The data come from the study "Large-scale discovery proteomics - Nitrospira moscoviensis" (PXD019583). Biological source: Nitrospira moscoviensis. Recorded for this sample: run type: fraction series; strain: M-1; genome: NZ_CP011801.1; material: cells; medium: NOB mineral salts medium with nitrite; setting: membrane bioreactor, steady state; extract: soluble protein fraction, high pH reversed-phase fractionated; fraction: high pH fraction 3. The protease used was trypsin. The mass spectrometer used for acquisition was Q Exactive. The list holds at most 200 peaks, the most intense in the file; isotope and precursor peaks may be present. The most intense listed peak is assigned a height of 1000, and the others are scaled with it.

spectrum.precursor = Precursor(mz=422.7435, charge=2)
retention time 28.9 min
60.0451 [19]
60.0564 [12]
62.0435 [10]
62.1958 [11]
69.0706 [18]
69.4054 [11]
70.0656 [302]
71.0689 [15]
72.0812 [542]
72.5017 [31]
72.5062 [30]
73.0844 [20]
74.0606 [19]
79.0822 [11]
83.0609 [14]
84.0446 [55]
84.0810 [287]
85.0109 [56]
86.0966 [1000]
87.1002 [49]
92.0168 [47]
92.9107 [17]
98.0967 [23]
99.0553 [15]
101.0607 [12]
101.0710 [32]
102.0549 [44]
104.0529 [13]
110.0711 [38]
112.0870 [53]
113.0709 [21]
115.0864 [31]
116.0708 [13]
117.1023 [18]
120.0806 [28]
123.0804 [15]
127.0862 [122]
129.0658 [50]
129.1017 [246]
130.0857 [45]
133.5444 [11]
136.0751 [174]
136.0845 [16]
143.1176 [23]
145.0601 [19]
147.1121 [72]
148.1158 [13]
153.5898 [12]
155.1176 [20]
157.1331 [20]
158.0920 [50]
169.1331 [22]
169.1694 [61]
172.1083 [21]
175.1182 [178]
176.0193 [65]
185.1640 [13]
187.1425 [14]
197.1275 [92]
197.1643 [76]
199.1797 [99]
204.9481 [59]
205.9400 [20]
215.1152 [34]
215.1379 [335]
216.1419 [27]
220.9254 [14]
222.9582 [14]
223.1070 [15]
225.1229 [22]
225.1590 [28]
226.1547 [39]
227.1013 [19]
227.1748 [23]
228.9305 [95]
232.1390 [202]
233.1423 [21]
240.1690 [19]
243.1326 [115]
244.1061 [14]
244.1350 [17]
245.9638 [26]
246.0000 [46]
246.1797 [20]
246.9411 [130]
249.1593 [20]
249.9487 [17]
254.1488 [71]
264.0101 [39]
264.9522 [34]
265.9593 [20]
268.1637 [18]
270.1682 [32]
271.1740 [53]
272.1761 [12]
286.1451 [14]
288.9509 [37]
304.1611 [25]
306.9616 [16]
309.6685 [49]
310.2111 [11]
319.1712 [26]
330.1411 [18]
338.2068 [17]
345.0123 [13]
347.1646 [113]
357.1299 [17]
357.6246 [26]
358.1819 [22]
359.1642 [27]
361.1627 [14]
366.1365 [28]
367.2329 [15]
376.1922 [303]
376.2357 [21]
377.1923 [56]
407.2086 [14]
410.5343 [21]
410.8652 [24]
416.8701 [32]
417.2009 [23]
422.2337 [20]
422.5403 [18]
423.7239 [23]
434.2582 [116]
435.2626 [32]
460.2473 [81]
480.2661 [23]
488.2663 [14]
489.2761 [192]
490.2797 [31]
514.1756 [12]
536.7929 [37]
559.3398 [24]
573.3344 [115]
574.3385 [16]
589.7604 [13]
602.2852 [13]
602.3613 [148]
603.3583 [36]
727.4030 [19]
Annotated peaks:
| m/z | ion |
|---|---|
| 175.1182 | y1 |
| 232.1390 | y2 |
| 319.1712 | y3 |
| 376.1922 | y4 |
| 489.2761 | y5 |
| 602.3613 | y6 |
| 243.1326 | b2 |
| 158.0920 | y1-17 |
| 215.1152 | y2-17 |
| 358.1819 | y4-18 |
| 359.1642 | y4-17 |
| 225.1229 | b2-18 |
| 338.2068 | b3-18 |
| 102.0549 | a1 |
| 215.1379 | a2 |
| 60.0451 | S immonium |
| 84.0446 | E-18 immonium |
| 86.0966 | L/I immonium |
| 112.0870 | R-17 immonium |
| 87.1002 | L/I immonium 13C |
| 216.1419 | a2 13C |
| 233.1423 | y2 13C |
| 244.1350 | b2 13C |
| 377.1923 | y4 13C |
| 490.2797 | y5 13C |
Leading candidate: EILLGSGR (90%)
PTMs: none
Molecular formula: C36H65N11O12
Calculated mass: 843.4814 Da
Mass error: -10.6 ppm
Explained intensity: 38%
Taxon: Nitrospira moscoviensis
Measured neutral mass: 843.472 Da